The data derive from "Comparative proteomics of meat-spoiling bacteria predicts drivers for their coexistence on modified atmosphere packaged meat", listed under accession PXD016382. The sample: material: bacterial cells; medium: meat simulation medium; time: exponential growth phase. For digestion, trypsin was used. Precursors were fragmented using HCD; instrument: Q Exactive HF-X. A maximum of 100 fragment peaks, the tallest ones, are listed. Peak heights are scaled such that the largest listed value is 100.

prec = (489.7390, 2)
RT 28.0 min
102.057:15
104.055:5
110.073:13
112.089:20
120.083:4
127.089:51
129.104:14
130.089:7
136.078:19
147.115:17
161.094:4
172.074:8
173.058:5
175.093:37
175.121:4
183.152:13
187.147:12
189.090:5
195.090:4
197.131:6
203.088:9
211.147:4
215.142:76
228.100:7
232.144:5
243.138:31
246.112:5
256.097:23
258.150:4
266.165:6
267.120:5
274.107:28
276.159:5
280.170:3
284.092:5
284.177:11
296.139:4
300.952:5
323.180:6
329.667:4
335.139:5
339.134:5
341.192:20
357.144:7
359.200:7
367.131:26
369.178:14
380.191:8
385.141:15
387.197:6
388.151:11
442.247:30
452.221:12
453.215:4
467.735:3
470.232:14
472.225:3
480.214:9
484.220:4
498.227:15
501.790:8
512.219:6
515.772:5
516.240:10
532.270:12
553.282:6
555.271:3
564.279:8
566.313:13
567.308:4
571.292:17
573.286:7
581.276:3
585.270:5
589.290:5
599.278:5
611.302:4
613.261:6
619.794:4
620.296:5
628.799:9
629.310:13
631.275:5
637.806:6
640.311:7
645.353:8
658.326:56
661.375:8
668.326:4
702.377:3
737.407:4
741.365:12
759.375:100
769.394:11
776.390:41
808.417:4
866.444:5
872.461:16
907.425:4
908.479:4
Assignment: AMDSNAIEK
Confidence: good, 90%
Could also be: none
Modified residues: none; Precursor mass error: +15.0 ppm; Backbone bonds with an ion: 4 of 8; Protein match: Large ribosomal subunit assembly factor BipA (typA, A0A1D2L7H3); Location: 44-52; Order taken from the database: D3-I7
Peak identities: imm(E) = 102.057 | imm(M) = 104.055 | y1-H2O = 129.104 | y1-NH3 = 130.089 | y1 = 147.115 | a2 = 175.093 | b2 = 203.088 | y2-H2O = 258.150 | y2 = 276.159 | y7 = 776.390 | y8 = 907.425